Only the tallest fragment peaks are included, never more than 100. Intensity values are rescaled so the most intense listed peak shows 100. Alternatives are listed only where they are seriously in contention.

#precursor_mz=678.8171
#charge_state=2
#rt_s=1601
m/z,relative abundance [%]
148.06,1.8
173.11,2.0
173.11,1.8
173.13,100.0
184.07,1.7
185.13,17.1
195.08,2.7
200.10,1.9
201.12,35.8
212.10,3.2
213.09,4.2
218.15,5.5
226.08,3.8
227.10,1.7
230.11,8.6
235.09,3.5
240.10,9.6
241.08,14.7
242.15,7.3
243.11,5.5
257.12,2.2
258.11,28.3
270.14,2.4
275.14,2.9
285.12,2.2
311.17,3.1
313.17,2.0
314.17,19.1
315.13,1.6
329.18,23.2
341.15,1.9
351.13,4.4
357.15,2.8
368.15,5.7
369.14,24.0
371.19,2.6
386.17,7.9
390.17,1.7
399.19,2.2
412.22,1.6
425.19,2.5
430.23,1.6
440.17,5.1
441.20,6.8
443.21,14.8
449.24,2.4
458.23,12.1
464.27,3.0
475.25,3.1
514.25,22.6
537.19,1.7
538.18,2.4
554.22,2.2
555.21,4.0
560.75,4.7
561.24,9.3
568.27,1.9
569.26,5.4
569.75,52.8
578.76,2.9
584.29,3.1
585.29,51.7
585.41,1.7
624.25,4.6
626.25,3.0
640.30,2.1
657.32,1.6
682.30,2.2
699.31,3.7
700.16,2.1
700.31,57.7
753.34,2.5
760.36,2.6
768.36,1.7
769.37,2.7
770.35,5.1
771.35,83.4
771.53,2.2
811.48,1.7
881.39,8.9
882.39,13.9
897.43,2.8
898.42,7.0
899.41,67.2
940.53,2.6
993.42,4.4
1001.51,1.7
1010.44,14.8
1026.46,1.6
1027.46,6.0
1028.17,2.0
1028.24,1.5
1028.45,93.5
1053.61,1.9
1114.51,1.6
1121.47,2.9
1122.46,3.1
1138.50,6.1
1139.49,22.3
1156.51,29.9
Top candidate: SLQEQADAAEER[+10.0083], confident, 99%
Explained intensity: 79% | Bonds covered: 10 of 11 | Species: Homo sapiens | Neutral mass: 1355.620 Da
Matched peaks: 185.13: y1 | 314.17: y2 | 443.21: y3 | 514.25: y4 | 585.29: y5 | 700.31: y6 | 771.35: y7 | 899.41: y8 | 1028.45: y9 | 1156.51: y10 | 578.76: y10 2+ | 201.12: b2 | 329.18: b3 | 458.23: b4 | 657.32: b6 | 682.30: y6-H2O | 753.34: y7-H2O | 881.39: y8-H2O | 882.39: y8-NH3 | 1010.44: y9-H2O | 1138.50: y10-H2O | 1139.49: y10-NH3 | 569.75: y10-H2O 2+ | 311.17: b3-H2O | 441.20: b4-NH3 | 569.26: b5-NH3 | 173.13: a2 | 430.23: a4 | 200.10: internal-QA | 230.11: internal-QE-CO | 240.10: internal-QE-H2O | 242.15: internal-LQ | 258.11: internal-QE | 315.13: internal-QAD | 368.15: internal-QEQ-H2O | 371.19: internal-LQE | 386.17: internal-QEQ

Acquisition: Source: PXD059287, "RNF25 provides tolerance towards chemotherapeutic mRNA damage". This one is from Homo sapiens. Sample conditions: strain: HAP1; material: cells; dose: 5 µM; time: 4 hours; extract: diGly (ubiquitin remnant) peptide enrichment. Enzyme: trypsin. The spectra come from Q Exactive Plus, and fragmentation was by HCD.